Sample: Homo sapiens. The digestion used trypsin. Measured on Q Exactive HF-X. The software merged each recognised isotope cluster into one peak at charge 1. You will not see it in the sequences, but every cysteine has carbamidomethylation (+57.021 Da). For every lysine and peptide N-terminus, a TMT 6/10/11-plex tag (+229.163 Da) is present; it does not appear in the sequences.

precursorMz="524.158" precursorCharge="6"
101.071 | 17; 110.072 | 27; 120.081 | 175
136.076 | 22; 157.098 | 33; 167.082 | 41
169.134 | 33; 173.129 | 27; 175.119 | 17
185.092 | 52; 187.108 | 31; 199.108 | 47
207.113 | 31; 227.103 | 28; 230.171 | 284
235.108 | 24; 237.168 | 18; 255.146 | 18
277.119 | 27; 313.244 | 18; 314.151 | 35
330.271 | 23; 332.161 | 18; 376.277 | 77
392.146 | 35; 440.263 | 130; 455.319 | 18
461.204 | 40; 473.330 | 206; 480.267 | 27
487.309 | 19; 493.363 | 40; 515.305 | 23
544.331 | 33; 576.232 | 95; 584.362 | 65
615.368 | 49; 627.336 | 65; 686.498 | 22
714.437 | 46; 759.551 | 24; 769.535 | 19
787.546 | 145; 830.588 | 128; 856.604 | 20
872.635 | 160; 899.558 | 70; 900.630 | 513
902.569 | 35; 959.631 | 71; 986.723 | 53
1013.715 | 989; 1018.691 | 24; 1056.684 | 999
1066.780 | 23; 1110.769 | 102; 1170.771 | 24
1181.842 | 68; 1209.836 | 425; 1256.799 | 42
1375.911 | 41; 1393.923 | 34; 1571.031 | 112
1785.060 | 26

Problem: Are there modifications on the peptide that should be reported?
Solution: No modification to report.

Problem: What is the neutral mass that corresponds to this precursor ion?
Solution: 3138.904 Da, the result of (m/z minus 1.00728) times 6.

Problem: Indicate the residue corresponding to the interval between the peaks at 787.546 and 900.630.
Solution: The spacing of 113.084 matches leucine or isoleucine (L/I), whose residue mass is 113.084.

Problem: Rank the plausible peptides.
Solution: VKTLLPVPSFEDVSIPEKPK
Match probability: 0.99

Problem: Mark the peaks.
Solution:
* 120.08 = immonium F
* 157.10 = int PS-CO
* 167.08 = int PS-H2O
* 185.09 = int PS
* 187.11 = int VS
* 199.11 = int PE-CO
* 207.11 = int SF-CO
* 227.10 = int PE
* 230.17 = tag ion
* 235.11 = int SF
* 237.17 = y_2++
* 277.12 = int FE
* 314.15 = int PSF-H2O
* 332.16 = int PSF
* 376.28 = y_1
* 392.15 = int FED
* 455.32 = y_2-H2O
* 461.20 = int PSFE
* 473.33 = y_2
* 487.31 = int EK
* 576.23 = int PSFED
* 584.36 = int PEK
* 686.50 = b_2
* 759.55 = a_3
* 769.54 = b_3-H2O
* 787.55 = b_3
* 830.59 = y_3
* 872.64 = a_4
* 900.63 = b_4
* 959.63 = y_4
* 1013.72 = b_5
* 1056.68 = y_5
* 1110.77 = b_6
* 1181.84 = a_7
* 1209.84 = b_7
* 1256.80 = y_7
* 1375.91 = b_9-H2O
* 1393.92 = b_9
* 1785.06 = b_12

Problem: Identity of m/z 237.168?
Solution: The peak at m/z 237.168 is assigned to y_2++, which represents the last 2 residues (PK), charge 2+.